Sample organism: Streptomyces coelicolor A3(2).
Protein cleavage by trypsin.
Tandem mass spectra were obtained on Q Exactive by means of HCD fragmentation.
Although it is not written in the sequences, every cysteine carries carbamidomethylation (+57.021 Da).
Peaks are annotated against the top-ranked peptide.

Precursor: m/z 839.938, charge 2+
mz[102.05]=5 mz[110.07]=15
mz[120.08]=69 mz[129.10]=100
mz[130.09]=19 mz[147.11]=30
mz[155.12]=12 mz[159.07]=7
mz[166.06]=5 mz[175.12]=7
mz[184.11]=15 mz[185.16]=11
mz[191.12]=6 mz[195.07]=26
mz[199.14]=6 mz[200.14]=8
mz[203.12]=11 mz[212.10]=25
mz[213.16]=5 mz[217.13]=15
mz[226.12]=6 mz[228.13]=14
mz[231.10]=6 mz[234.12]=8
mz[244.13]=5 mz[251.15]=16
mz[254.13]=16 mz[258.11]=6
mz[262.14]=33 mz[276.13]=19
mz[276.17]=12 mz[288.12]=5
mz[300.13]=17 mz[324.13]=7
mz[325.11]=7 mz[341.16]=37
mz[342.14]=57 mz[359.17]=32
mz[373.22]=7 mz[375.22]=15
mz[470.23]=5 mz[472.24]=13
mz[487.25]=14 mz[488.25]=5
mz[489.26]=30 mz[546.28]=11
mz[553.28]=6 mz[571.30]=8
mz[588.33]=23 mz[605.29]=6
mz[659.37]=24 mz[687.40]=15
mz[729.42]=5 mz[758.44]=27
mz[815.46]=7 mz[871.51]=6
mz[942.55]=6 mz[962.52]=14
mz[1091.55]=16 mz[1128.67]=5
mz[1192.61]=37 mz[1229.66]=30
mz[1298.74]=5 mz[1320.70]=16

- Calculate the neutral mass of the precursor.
  Taking the proton mass 1.00728 off the m/z and then multiplying by 2 gives 1677.861 Da.

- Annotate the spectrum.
  - y1+, 147.11
- y2+, 262.14
- y3+, 375.22
- y4+, 489.26
- y5+, 588.33
- y6+, 687.40
- y7+, 815.46
- y8+, 962.52
- y10+, 1192.61
- y11+, 1320.70
- b2+, 212.10
- b3+, 359.17
- b9+, 1091.55
- b9++, 546.28
- y1-H2O+, 129.10
- y1-NH3+, 130.09
- y2-H2O+, 244.13
- y4-NH3+, 472.24
- y5-NH3+, 571.30
- b2-NH3+, 195.07
- b3-H2O+, 341.16
- b3-NH3+, 342.14
- b4-NH3+, 470.23
- a2+, 184.11
- int. VV, 199.14
- int. QV-CO, 200.14
- int. QV, 228.13
- int. TE, 231.10
- int. FQ, 276.13
- int. FK, 276.17
- int. PFK, 373.22
- immonium E, 102.05
- immonium F, 120.08

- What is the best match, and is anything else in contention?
    NPFKTEFQVVNLDK - 99%

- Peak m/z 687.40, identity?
  The identity of the m/z 687.40 peak is y6+: the last 6 residues (VVNLDK), charge 1+.

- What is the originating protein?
  Large ribosomal subunit protein uL15 (rplO, P46787), residues 72 to 85.